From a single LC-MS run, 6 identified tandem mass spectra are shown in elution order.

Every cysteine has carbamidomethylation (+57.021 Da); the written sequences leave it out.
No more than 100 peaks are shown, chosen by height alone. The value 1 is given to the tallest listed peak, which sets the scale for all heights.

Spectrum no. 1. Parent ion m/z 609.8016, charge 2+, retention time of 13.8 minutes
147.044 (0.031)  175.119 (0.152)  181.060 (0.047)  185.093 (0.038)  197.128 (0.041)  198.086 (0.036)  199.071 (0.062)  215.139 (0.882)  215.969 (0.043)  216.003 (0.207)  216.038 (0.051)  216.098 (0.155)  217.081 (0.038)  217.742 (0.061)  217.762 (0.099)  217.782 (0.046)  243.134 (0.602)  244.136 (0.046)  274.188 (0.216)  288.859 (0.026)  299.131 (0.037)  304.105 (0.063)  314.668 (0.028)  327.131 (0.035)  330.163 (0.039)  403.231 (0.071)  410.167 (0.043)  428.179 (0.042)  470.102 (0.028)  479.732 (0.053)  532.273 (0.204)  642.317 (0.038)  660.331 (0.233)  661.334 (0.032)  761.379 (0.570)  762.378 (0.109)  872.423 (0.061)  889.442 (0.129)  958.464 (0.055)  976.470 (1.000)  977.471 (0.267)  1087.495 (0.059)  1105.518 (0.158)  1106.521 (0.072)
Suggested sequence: IESQTQEEVR
Certainty: 0.99
Molecular formula: C49H83N15O21
Theoretical neutral mass: 1217.5888 Da
Protein: Secretogranin-2 (SCG2, P20616)
Position in protein: 256-265
Stretches of unproven order: none
Fragment matches: 976.47 y8 | 215.14 a2 | 243.13 b2 | 761.38 y6 | 977.47 y8 M+1 | 660.33 y5 | 274.19 y2 | 532.27 y4 | 1105.52 y9 | 216.10 SQ internal | 175.12 y1 | 889.44 y7 | 762.38 y6 M+1 | 1106.52 y9 M+1 | 403.23 y3 | 199.07 ES-H2O internal | 1087.50 y9-H2O | 958.46 y8-H2O | 479.73 y8-H2O^2+ | 244.14 b2 M+1 | 330.16 b3 | 217.08 ES internal | 642.32 y5-H2O | 198.09 SQ-H2O internal | 661.33 y5 M+1

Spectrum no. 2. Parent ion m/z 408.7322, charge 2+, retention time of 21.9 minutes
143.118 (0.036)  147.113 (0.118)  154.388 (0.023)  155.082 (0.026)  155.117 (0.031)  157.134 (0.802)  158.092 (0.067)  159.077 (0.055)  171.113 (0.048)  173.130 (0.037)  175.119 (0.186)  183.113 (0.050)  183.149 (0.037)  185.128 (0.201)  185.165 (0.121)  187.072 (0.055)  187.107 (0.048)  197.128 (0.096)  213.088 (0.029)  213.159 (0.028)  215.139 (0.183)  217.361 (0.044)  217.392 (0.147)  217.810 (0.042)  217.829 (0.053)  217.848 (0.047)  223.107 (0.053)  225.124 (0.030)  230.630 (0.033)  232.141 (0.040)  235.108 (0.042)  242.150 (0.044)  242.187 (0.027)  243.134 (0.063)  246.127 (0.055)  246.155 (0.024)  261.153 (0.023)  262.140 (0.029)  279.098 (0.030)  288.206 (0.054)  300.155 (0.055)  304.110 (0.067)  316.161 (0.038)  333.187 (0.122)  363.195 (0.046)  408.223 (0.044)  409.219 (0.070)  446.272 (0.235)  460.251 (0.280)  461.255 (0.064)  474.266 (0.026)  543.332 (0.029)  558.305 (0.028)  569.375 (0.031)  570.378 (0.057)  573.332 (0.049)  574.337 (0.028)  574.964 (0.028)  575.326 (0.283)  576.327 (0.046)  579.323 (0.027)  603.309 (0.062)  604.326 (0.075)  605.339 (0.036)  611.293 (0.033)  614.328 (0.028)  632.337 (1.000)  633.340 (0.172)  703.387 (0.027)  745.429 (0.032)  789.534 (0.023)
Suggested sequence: ALGELSAR
Certainty: 0.99
Molecular formula: C34H61N11O12
Theoretical neutral mass: 815.4501 Da
Protein: Laminin subunit beta-2 (LAMB2, E1BDK6)
Position in protein: 1393-1400
Stretches of unproven order: none
Fragment matches: 632.34 y6 | 157.13 a2 | 446.27 y4 | 185.13 b2 | 175.12 y1 | 215.14 EL-CO internal | 633.34 y6 M+1 | 333.19 y3 | 158.09 y1-NH3 | 243.13 EL internal | 187.07 GE internal | 300.16 LGE internal | 159.08 SA internal | 171.11 LG internal | 242.15 b3 | 316.16 y3-NH3 | 143.12 LG-CO internal | 745.43 y7 | 225.12 EL-H2O internal | 614.33 y6-H2O | 246.16 y2

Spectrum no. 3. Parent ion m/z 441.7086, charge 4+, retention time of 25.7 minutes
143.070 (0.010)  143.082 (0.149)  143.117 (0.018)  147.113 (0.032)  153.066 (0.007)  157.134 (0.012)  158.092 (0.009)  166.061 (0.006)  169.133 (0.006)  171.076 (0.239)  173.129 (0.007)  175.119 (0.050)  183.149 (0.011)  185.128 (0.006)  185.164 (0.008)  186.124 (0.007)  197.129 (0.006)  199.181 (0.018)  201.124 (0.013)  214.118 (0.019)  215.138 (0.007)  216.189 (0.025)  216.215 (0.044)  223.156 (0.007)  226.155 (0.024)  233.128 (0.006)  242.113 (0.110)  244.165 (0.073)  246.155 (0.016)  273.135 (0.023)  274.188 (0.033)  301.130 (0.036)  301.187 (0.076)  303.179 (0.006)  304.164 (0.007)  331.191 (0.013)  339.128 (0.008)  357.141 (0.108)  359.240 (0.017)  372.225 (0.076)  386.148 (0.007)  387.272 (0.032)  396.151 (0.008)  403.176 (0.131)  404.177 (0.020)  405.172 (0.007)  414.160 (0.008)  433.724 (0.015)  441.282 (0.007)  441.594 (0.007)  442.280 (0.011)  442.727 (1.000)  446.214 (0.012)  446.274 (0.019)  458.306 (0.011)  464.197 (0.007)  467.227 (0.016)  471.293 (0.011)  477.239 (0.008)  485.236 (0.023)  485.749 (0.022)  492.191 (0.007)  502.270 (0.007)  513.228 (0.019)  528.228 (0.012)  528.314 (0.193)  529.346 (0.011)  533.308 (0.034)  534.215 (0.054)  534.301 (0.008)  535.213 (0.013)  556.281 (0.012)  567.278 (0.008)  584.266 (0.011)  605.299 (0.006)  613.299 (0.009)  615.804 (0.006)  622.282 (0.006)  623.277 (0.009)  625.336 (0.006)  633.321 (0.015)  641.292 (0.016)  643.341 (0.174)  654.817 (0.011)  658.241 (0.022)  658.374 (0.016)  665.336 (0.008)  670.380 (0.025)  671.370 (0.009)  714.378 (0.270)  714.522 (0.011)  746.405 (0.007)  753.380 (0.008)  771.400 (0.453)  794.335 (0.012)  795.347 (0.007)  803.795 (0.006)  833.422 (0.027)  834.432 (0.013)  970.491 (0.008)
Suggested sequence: RMDMPYHYHSSLAR
Certainty: 0.90
Molecular formula: C76H114N24O21S2
Theoretical neutral mass: 1762.8032 Da
Protein: Alpha-N-acetylgalactosaminidase (NAGA, Q58DH9)
Position in protein: 344-357
Stretches of unproven order: R1-D3, Y8-H9
Fragment matches: 403.18 b3 | 534.22 b4 | 175.12 y1 | 533.31 y5 | 833.42 y7 | 485.75 y8^2+ | 404.18 b3 M+1 | 446.27 y4 | 359.24 y3 | 246.16 y2 | 834.43 y7 M+1 | 535.21 b4 M+1 | 794.34 b6 | 158.09 y1-NH3 | 477.24 y8-NH3^2+ | 970.49 y8 | 567.28 y9^2+ | 386.15 b3-NH3 | 615.80 y10^2+

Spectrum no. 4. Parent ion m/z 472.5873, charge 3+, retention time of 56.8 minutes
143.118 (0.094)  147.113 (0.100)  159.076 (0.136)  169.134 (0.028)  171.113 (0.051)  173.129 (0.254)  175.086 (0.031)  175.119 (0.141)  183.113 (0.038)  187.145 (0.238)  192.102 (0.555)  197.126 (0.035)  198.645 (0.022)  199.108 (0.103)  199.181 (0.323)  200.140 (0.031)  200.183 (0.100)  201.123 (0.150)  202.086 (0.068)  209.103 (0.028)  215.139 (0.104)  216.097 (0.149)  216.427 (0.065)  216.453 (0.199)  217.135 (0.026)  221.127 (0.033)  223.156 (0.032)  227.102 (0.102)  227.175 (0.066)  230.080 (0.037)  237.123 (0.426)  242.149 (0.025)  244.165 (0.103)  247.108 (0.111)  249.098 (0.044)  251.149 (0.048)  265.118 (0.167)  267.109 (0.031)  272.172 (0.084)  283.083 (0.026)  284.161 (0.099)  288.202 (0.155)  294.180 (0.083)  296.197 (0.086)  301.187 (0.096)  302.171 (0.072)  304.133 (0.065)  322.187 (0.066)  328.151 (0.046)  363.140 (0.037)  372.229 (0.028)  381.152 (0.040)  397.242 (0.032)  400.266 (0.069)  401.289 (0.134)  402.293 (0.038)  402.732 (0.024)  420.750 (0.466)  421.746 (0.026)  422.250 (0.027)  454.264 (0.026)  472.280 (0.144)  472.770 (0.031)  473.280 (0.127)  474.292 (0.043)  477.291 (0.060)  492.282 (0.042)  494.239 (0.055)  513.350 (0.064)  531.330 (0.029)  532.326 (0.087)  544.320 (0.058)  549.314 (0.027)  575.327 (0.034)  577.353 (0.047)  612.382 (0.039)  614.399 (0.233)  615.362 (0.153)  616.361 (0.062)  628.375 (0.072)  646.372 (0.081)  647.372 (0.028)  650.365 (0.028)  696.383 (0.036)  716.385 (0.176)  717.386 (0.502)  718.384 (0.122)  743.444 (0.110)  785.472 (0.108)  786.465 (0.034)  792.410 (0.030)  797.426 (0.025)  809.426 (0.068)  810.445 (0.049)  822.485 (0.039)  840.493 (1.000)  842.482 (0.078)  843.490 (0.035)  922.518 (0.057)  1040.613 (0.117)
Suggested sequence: LNEHLYNMIIR
Certainty: 0.90
Molecular formula: C63H102N18O17S
Theoretical neutral mass: 1414.7391 Da
Stretches of unproven order: L1-H4
Fragment matches: 288.20 y2 | 175.12 y1 | 401.29 y3 | 532.33 y4 | 646.37 y5 | 809.43 y6 | 922.52 y7 | 494.24 b4 | 402.29 y3 M+1 | 200.14 a2 | 792.41 y6-NH3 | 647.37 y5 M+1

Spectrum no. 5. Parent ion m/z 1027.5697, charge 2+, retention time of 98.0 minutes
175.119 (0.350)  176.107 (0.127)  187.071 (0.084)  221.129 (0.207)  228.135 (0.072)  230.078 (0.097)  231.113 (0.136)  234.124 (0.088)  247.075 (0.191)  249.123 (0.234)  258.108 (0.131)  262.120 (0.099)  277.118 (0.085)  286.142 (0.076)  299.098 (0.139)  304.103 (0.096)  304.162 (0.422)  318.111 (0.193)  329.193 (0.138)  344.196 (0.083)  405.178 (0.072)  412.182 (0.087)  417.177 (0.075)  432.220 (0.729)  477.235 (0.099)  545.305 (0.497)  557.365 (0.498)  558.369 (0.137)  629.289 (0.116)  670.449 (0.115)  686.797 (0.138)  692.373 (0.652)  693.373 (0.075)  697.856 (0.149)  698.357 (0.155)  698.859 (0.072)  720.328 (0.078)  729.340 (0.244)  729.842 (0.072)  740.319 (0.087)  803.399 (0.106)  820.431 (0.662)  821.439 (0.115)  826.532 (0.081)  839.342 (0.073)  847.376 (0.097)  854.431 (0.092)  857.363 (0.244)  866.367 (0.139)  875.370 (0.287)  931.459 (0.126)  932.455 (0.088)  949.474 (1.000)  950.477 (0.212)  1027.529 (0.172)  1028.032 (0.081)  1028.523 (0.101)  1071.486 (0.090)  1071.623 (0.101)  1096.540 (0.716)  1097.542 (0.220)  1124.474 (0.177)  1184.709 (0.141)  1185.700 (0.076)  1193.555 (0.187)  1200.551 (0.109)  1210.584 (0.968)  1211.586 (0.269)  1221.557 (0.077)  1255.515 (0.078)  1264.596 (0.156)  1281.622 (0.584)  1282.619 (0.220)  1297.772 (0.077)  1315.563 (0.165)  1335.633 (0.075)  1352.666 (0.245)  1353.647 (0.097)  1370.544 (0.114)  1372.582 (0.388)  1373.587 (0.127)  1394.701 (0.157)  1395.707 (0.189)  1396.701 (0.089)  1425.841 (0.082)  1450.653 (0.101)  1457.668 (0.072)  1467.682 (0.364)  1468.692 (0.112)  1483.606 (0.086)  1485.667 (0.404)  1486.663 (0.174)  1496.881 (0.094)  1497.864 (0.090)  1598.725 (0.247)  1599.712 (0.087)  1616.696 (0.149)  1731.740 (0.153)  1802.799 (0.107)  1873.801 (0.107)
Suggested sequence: NDSLQAQLINMGVIPTLVK
Certainty: 0.99
Molecular formula: C90H156N24O28S
Theoretical neutral mass: 2053.1242 Da
Protein: Rap1 GTPase-GDP dissociation stimulator 1 (RAP1GDS1, Q04173)
Position in protein: 170-188
Stretches of unproven order: N1-D2, S3-Q5, Q7-L8, N10-M11, G12-V13, P15-K19
Fragment matches: 1210.58 b11-H2O | 557.37 y5 | 1211.59 b11-H2O M+1 | 1184.71 y11 | 299.10 b3-H2O | 558.37 y5 M+1 | 629.29 b6 | 670.45 y6 | 1071.62 y10 | 230.08 b2 | 1496.88 y14 | 740.32 b7-NH3 | 412.18 b4-H2O | 1425.84 y13 | 826.53 y8
Further peaks fit a co-eluting peptide: FTLDCTHPVEDGIMDAANFEQFLQER, 3+, precursor 1028.47. Ions: 175.12 y1 | 249.12 b2 | 304.16 y2 | 432.22 y3 | 477.24 b4 | 545.31 y4 | 692.37 y5 | 820.43 y6 | 875.37 b7 | 949.47 y7 | 1071.49 b9 | 1096.54 y8 | 1281.62 y10 | 1315.56 b11 | 1352.67 y11 | 1372.58 b12 | 1467.68 y12 | 1485.67 b13 | 1598.73 y13 | 1731.74 b15 | 1873.80 b17

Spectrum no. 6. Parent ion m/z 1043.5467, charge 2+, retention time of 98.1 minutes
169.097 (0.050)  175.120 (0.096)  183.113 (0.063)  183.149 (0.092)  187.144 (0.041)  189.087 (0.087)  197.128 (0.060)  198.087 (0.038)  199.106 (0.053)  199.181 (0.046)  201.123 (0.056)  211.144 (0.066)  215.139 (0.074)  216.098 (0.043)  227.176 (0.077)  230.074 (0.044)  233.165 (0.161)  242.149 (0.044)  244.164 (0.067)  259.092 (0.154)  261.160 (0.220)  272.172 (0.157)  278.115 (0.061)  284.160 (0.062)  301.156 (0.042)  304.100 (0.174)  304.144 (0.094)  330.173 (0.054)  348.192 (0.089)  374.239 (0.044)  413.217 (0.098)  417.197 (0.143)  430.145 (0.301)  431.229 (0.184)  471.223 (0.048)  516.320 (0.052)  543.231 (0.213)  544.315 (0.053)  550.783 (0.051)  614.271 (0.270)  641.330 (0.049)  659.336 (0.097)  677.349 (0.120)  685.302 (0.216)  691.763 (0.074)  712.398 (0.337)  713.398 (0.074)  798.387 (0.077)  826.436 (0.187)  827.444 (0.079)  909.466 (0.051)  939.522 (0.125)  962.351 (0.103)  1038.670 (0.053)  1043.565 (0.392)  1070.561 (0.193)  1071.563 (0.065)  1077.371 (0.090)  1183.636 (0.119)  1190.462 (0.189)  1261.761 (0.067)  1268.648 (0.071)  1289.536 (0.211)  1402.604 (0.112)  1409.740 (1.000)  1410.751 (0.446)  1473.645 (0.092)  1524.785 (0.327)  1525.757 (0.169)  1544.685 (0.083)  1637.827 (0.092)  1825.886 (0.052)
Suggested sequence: LFSTLDPELMLNPETLPR
Certainty: 0.99
Molecular formula: C94H152N22O29S
Theoretical neutral mass: 2085.0816 Da
Protein: Golgin A3 (GOLGA3, A0AAA9SFD3)
Position in protein: 172-189
Stretches of unproven order: L1-F2, P7-E8, P13-L16
Fragment matches: 1409.74 y12 | 1410.75 y12 M+1 | 712.40 y6 | 1524.79 y13 | 261.16 b2 | 1070.56 y9 | 826.44 y7 | 431.23 b4-H2O | 233.17 a2 | 272.17 y2 | 417.20 STLD internal | 939.52 y8 | 677.35 b6 | 1183.64 y10 | 659.34 b6-H2O | 175.12 y1 | 183.15 LP-CO internal | 1637.83 y14 | 348.19 b3 | 189.09 ST internal | 827.44 y7 M+1 | 215.14 TL internal | 713.40 y6 M+1 | 211.14 LP internal | 1071.56 y9 M+1 | 197.13 TL-H2O internal | 544.32 b5-H2O | 471.22 PELM internal | 187.14 TL-CO internal

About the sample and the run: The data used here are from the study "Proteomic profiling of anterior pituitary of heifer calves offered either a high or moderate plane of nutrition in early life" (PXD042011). Organism(s): Bos taurus. The digesting enzyme was trypsin. Data were collected with HCD fragmentation on Q Exactive HF.